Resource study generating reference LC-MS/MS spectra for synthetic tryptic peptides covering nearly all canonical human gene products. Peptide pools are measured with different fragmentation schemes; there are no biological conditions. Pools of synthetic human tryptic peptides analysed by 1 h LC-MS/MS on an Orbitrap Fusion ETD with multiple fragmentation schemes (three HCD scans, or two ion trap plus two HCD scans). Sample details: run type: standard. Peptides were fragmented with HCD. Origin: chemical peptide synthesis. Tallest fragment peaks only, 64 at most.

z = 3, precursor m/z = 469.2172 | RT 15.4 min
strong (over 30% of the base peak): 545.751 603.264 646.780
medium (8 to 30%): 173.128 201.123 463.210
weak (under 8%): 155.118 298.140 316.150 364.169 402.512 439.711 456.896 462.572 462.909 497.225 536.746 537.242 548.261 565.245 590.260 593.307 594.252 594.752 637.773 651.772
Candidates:
- LSDPDSDKNQMR [secure]
Chemical formula: C55H92N18O23S
Precursor error: -0.4 ppm
Share of listed intensity explained: 94%
Ions assigned: y11(2+) = 646.78 | y9(2+) = 545.75 | y10(2+) = 603.26 | b2 = 201.12 | a2 = 173.13 | precursor-H2O(3+) = 463.21 | y7(2+) = 439.71 | b3 = 316.15 | b3-H2O = 298.14 | y11-H2O(2+) = 637.77 | y8(2+) = 497.23 | y10(3+) = 402.51 | y9(3+) = 364.17 | y10-NH3(2+) = 594.75 | y4 = 548.26 | y9-NH3(2+) = 537.24 | y9-H2O(2+) = 536.75